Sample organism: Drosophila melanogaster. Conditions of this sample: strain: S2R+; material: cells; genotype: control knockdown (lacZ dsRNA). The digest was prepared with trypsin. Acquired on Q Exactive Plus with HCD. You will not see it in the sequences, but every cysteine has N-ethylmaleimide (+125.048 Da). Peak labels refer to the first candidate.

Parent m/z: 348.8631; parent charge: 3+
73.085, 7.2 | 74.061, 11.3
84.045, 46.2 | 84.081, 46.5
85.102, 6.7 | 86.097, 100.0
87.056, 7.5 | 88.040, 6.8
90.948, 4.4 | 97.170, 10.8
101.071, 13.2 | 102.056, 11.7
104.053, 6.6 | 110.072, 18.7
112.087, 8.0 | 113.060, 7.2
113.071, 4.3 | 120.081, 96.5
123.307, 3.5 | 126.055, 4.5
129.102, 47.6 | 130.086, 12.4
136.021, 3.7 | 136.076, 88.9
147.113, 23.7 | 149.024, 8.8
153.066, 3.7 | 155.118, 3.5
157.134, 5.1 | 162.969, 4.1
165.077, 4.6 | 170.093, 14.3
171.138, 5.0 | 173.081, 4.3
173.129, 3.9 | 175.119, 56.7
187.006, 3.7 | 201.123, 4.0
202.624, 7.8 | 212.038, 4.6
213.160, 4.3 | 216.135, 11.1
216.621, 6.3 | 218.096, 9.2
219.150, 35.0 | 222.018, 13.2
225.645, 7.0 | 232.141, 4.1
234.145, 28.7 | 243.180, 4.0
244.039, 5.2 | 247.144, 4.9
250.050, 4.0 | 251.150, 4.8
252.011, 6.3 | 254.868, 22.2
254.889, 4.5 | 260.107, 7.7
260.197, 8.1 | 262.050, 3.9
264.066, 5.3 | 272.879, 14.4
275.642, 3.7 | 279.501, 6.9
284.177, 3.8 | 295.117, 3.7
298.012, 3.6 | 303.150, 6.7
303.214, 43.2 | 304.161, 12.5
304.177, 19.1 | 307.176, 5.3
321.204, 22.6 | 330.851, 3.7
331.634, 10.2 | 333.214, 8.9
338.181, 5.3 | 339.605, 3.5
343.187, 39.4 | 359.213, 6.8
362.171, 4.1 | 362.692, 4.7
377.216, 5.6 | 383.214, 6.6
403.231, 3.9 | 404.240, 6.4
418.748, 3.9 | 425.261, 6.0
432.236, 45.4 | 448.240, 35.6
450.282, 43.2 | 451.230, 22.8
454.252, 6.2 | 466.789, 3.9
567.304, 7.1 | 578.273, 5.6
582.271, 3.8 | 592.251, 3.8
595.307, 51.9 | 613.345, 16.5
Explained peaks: {"y1": 175.119, "y2": 303.214, "y3": 450.282, "y3^2+": 225.645, "y4": 613.345, "y4^2+": 307.176, "b2": 304.177, "b3": 432.236, "b3^2+": 216.621, "y5-NH3^2+": 362.692, "b4-NH3": 578.273, "a3": 404.240, "parent-NH3^3+": 343.187, "immonium Q-NH3": 84.045, "immonium K-NH3": 84.081, "immonium Q": 101.071, "immonium R-NH3": 112.087, "immonium F": 120.081, "immonium Y": 136.076}
First choice: RFQYFKR
Assignment confidence: 98%
Not ruled out: none
Calculated monoisotopic mass: 1043.5665 Da
Precursor error: +0.9 ppm
Intensity explained: 42%
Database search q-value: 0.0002
Species: Drosophila melanogaster
Precursor neutral mass: 1043.567 Da
Order taken from the database: R1-F2